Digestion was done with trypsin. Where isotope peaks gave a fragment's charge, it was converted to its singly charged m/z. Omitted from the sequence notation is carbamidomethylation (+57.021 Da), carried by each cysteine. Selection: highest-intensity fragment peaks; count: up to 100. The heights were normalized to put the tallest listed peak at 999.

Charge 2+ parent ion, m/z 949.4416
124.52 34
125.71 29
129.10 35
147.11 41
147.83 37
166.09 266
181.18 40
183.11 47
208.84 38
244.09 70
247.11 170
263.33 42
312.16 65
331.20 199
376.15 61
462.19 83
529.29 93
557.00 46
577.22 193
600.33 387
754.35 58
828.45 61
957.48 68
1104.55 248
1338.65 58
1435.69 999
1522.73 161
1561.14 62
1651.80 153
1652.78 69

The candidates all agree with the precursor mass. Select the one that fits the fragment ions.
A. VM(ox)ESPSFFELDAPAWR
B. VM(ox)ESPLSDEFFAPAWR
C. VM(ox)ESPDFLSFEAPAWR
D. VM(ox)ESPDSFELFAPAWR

Candidate A: VM(ox)ESPSFFELDAPAWR. The matched b and y ions number 11 for A, 8 for B, 8 for C and 8 for D.

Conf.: confident, 99%
Fragment assignments:
y4: 529.29
y5: 600.33
y7: 828.45
y8: 957.48
y9: 1104.55
y11: 1338.65
y12: 1435.69
y13: 1522.73
y14: 1651.80
b2: 247.11
b3: 376.15
b2-CH4SO: 183.11
b3-CH4SO: 312.16